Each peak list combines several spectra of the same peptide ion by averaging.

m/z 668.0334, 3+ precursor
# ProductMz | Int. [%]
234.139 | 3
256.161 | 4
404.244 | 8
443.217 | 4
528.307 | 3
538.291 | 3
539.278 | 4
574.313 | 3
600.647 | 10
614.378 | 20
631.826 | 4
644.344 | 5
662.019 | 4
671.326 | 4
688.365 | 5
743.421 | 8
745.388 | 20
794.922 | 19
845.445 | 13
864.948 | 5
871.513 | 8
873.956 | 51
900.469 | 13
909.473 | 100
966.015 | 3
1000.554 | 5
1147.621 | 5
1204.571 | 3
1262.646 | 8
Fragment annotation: 234.139 -> y(2); 404.244 -> y(4); 614.378 -> y(6); 743.421 -> y(7); 871.513 -> y(8); 1000.554 -> y(9); 1147.621 -> y(10); 574.313 -> y(10)++; 1262.646 -> y(11); 631.826 -> y(11)++; 688.365 -> y(12)++; 745.388 -> y(13)++; 794.922 -> y(14)++; 845.445 -> y(15)++; 873.956 -> y(16)++; 909.473 -> y(17)++; 966.015 -> y(18)++; 644.344 -> y(18)+++; 256.161 -> b(3); 864.948 -> y(16)-H2O++; 900.469 -> y(17)-H2O++; 662.019 -> parent-H2O+++
Proposed sequence: ALAGTVNIDFEKEPIGISK - secure, 99%
Molecular formula: C90H148N22O29; Calculated monoisotopic mass: 2001.0783 Da; Order taken from the database: P14-I15, G16-I17, S18-K19

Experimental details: The sample derives from Zea mays. Acquired with CID fragmentation.